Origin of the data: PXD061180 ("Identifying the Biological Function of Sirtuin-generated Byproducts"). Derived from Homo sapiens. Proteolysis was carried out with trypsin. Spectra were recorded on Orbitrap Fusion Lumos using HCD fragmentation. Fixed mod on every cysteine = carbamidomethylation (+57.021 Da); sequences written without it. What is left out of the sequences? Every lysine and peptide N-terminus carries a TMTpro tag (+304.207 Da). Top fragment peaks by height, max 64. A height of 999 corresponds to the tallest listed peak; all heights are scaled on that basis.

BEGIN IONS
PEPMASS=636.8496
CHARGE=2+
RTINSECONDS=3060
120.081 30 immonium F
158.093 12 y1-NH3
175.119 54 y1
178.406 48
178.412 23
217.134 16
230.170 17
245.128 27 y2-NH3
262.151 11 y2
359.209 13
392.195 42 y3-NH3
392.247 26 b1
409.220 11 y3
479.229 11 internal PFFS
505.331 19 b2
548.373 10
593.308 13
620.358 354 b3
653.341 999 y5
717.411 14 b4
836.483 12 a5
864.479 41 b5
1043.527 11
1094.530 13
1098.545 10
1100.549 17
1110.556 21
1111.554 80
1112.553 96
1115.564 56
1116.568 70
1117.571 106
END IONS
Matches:
  SLDPFFSR	almost certain, 99%
Chemical formula: C53[13C]7H90N12[15N]2O16 | Calculated monoisotopic mass: 1271.6835 Da | Intensity explained: 73% | Backbone bonds with an ion: 7 of 7 | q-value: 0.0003 | Organism: Homo sapiens | Measured neutral mass: 1271.685 Da | Peptide ends: one end was not made by the enzyme